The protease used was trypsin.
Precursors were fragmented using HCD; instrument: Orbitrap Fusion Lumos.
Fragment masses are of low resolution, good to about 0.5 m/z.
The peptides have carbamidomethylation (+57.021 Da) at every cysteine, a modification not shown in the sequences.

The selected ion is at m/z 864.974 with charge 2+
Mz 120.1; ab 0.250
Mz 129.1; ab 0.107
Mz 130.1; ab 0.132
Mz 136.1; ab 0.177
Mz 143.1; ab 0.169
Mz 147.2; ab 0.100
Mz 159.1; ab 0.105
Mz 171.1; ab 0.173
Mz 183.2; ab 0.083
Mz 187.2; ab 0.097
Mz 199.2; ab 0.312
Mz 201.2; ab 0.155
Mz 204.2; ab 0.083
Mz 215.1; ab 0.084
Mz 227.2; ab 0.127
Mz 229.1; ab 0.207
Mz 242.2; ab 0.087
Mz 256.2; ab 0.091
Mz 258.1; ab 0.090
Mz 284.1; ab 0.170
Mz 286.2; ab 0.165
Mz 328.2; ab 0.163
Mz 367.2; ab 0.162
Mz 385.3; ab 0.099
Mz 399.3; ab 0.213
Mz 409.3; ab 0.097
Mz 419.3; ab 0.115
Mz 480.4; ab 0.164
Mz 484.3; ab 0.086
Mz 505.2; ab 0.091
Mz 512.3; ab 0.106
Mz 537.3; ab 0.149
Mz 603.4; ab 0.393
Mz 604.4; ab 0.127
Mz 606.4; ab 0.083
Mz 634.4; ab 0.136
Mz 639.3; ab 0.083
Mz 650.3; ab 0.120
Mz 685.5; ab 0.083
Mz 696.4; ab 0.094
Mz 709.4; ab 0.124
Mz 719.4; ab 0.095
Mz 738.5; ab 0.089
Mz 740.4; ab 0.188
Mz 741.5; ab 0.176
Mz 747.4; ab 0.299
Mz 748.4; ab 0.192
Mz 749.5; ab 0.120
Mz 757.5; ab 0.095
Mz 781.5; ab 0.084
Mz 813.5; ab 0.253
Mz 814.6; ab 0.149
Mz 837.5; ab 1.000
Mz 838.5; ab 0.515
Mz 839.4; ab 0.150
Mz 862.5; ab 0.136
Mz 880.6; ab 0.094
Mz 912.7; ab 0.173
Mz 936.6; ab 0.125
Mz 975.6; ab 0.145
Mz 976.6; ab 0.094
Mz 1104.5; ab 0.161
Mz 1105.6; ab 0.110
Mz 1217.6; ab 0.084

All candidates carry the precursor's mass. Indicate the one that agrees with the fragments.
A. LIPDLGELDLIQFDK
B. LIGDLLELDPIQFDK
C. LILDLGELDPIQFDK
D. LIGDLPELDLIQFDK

The answer is B. Matched b and y ion counts: 6 for A, 13 for B, 9 for C and 10 for D.

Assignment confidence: 0.99
Annotation: 120.1 is immonium F, 129.1 is y1-H2O, 130.1 is y1-NH3, 147.2 is y1, 199.2 is a2, 227.2 is b2, 256.2 is a3, 284.1 is b3, 399.3 is b4, 409.3 is y3, 484.3 is a5, 512.3 is b5, 537.3 is y4, 650.3 is y5, 747.4 is y6, 862.5 is y7, 975.6 is y8, 976.6 is y8 isotope, 1104.5 is y9, 1105.6 is y9 isotope, 1217.6 is y10